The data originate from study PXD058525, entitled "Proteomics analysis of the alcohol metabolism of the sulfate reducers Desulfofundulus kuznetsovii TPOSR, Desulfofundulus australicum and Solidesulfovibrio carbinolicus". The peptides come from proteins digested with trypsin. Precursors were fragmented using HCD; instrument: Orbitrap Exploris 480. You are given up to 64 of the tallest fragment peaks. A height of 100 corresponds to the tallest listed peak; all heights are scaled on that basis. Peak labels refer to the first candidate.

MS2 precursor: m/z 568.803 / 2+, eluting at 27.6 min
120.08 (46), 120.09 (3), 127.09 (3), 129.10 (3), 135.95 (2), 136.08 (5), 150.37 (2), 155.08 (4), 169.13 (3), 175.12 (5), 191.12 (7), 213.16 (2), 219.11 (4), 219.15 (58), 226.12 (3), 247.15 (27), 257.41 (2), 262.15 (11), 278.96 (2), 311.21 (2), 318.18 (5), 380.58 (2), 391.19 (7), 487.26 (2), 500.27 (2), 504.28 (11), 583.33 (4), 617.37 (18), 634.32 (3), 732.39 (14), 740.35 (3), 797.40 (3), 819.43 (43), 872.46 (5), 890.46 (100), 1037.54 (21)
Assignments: y1 +R 175.12; y2 +S 262.15; y3 +E 391.19; y4 +L 504.28; y5 +L 617.37; y6 +D 732.39; y7 +S 819.43; y8 +A 890.46; y9 +F 1037.54; b2 +VF 247.15; b3 +A 318.18; y4-17 487.26; y8-18 872.46; a2 219.15; internal FA-28 191.12; internal FA 219.11; immonium F 120.08
Best match: VFASDLLESR
Confidence in the match: 99%
Alternative assignments: nothing close
Mods: none
Chemical formula: C50H81N13O17
Backbone bonds with an ion: 9 of 9
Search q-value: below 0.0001
Observed mass: 1135.591 Da
Order not fixed by the main ion series: none